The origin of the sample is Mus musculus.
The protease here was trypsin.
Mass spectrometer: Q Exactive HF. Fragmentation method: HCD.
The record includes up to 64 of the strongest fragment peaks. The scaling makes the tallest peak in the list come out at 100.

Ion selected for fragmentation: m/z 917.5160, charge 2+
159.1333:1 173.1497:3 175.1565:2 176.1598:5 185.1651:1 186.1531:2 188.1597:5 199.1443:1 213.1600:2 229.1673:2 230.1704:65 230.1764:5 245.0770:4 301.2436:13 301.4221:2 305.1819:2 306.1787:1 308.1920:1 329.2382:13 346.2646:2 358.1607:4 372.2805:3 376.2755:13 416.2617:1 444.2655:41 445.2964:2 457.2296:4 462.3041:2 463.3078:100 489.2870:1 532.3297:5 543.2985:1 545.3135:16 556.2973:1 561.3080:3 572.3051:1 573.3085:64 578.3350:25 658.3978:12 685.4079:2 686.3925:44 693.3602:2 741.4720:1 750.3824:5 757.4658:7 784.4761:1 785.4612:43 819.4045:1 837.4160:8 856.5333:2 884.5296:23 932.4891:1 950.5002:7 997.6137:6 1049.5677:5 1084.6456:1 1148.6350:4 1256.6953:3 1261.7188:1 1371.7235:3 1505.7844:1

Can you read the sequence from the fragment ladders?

The precursor appears at m/z 917.5160 with charge 2+; its neutral mass is 1833.017 Da.

y series, C-terminal residue first, counted from water plus a proton (19.018):
y1 376.2755: +357.2577 = K(+229.16)
y2 463.3078: +87.0323 = S
y3 578.3350: +115.0272 = tentatively D
y4 693.3602: +115.0252 = D
y5 750.3824: +57.0222 = G
y6 837.4160: +87.0336 = S
y7 950.5002: +113.0842 = L/I
y8 1049.5677: +99.0675 = V
y9 1148.6350: +99.0673 = V
y10 1261.7188: +113.0838 = L/I
y12 1505.7844: +244.0656 = a gap (could be D + E, in either order)
Final y -> MH+: 328.24 = V with the terminal +229.16

b ladder as read from the N-terminus, with a proton (1.007) as the base:
b1 329.2382: +328.2309 = V with the terminal +229.16
b2 444.2655: +115.0273 = D
b3 573.3085: +129.0430 = E
b4 686.3925: +113.0840 = L/I
b5 785.4612: +99.0687 = V
b6 884.5296: +99.0684 = V
b7 997.6137: +113.0841 = L/I
b8 1084.6456: +87.0319 = S
b10 1256.6953: +172.0497 = a gap (could be D + G, in either order)
b11 1371.7235: +115.0282 = tentatively D
How far from the last b ion to MH+ minus water? 444.29 = a gap (could be K(+229.16) + S, in either order)

These steps get as far as [TMT6plex]-VDELVVLSGD[gap 115.0282]SK[TMT6plex], leaving the gaps open. Read L as L or I.

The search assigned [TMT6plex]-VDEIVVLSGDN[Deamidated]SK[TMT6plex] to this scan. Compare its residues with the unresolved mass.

N[Deamidated] accounts for the 115.0282 gap (calc. 115.027).
Whole peptide: calculated 1833.014 Da, measured 1833.017.

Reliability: very high
Peaks accounted for:
376.28	y1
463.31	y2
578.34	y3
693.36	y4
750.38	y5
837.42	y6
950.50	y7
1049.57	y8
1148.64	y9
1261.72	y10
1505.78	y12
329.24	b1
444.27	b2
573.31	b3
686.39	b4
785.46	b5
884.53	b6
997.61	b7
1084.65	b8
1256.70	b10
1371.72	b11
445.30	y2-H2O
561.31	y3-NH3
819.40	y6-H2O
932.49	y7-H2O
301.24	a1
545.31	a3
658.40	a4
757.47	a5
856.53	a6
185.17	int(IV-CO)
199.14	int(VV)
213.16	int(IV)
245.08	int(DE)
358.16	int(DEI)
457.23	int(DEIV)
230.17	cleaved tag